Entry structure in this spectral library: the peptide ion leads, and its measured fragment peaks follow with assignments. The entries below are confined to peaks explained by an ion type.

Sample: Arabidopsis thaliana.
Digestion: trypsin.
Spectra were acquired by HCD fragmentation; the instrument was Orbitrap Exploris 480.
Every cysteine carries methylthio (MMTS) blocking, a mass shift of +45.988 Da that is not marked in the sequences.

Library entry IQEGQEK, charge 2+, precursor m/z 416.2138
[129.103 16] (y1-H2O)
[130.087 7] (y1-NH3)
[147.113 15] (y1)
[186.088 13] (int(GQ))
[214.156 3] (a2)
[225.124 16] (b2-NH3)
[230.114 3] (int(QE-CO))
[240.099 4] (int(QE-H2O))
[242.151 25] (b2)
[258.109 9] (int(QE))
[258.146 19] (y2-H2O)
[276.156 23] (y2)
[297.120 16] (int(QEG-H2O))
[315.131 22] (int(QEG))
[350.668 28] (y6-H2O 2+)
[359.675 5] (y6 2+)
[371.193 1] (b3)
[386.204 5] (y3-H2O)
[387.189 7] (y3-NH3)
[404.215 3] (y3)
[443.189 3] (int(QEGQ))
[443.225 1] (y4-H2O)
[444.173 5] (int(EGQE))
[444.211 6] (y4-NH3)
[461.237 46] (y4)
[572.273 28] (y5-H2O)
[590.280 96] (y5)
[700.329 25] (y6-H2O)
[701.312 100] (y6-NH3)
[718.339 58] (y6)
Probability correct: 99%